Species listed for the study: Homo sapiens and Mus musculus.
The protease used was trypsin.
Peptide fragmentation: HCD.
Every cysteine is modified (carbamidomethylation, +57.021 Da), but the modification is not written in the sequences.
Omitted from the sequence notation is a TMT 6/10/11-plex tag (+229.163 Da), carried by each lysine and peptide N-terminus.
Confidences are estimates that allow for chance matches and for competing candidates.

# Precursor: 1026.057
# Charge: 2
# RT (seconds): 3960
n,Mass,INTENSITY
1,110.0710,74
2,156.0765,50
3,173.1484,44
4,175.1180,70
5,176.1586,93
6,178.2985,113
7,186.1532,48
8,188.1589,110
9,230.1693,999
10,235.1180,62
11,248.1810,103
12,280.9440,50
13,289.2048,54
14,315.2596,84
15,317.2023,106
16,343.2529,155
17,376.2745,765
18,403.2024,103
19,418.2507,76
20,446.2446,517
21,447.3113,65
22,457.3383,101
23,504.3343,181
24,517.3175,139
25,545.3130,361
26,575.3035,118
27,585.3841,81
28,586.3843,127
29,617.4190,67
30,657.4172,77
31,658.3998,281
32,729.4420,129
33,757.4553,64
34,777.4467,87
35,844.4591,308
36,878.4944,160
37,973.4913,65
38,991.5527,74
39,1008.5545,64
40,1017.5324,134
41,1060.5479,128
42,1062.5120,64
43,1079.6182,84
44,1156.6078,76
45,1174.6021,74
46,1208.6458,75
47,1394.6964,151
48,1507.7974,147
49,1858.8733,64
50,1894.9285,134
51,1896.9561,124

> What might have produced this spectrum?
SEVLADESITCLQK
Assignment confidence: very high

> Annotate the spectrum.
m/z 230.1693: tag ion
m/z 289.2048: a1
m/z 317.2023: b1
m/z 376.2745: y1
m/z 418.2507: a2
m/z 446.2446: b2
m/z 504.3343: y2
m/z 517.3175: a3
m/z 545.3130: b3
m/z 617.4190: y3
m/z 658.3998: b4
m/z 729.4420: b5
m/z 777.4467: y4
m/z 844.4591: b6
m/z 878.4944: y5
m/z 973.4913: b7
m/z 1017.5324: parent-NH3 2+
m/z 1060.5479: b8

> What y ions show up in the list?
y1, y2, y3, y4 and y5.

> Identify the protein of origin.
Protein regulator of cytokinesis 1 (Prc1, Q99K43, Mus musculus), residues 4 to 17.